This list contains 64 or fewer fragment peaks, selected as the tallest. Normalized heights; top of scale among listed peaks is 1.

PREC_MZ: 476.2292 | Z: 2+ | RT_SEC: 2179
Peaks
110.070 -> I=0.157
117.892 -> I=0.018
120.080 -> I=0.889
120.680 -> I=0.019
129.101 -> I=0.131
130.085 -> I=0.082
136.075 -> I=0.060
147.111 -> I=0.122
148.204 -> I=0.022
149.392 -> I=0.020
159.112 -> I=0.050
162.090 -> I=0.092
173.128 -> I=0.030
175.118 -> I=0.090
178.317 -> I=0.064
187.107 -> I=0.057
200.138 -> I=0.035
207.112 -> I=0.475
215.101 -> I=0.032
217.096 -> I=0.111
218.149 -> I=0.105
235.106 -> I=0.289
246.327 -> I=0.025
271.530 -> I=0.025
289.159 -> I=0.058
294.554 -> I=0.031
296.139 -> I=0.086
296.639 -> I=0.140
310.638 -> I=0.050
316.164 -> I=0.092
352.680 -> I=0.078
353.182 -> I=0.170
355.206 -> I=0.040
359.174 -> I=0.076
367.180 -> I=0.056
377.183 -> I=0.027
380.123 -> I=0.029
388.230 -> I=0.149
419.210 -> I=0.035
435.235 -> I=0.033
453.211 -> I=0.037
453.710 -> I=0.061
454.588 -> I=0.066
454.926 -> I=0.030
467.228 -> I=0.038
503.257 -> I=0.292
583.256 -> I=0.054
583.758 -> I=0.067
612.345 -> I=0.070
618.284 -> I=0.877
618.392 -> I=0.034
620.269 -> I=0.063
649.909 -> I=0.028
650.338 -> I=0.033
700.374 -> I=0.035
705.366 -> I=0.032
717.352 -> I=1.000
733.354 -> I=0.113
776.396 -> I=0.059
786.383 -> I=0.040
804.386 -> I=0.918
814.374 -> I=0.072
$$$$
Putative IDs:
- FSVDDVNR, high
Mods: none | Monoisotopic mass: 950.4458 Da | Mass error: -2.0 ppm | Matched intensity: 68% | Bonds covered: 7 of 7 | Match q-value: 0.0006 | Neutral mass: 950.444 Da | Order not shown by the fragments: none
Peaks accounted for: {"y(1)": 175.12, "y(2)": 289.16, "y(3)": 388.23, "y(4)": 503.26, "y(5)": 618.28, "y(6)": 717.35, "y(6)^2": 359.17, "y(7)": 804.39, "b(2)": 235.11, "y(7)-H2O": 786.38, "b(2)-H2O": 217.10, "b(3)-H2O": 316.16, "a(2)": 207.11, "precursor-H2O^2": 467.23, "internal-SV-CO": 159.11, "internal-SV": 187.11, "internal-VD": 215.10, "Imm-F": 120.08}

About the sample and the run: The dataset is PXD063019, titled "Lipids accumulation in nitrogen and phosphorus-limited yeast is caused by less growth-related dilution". Species listed for the study: Yarrowia lipolytica and Rhodotorula toruloides. Sample details: strain: IFO0880; material: cells; method: label-free data-dependent acquisition, Orbitrap Fusion Lumos. Protease: trypsin. Fragmentation technique: HCD.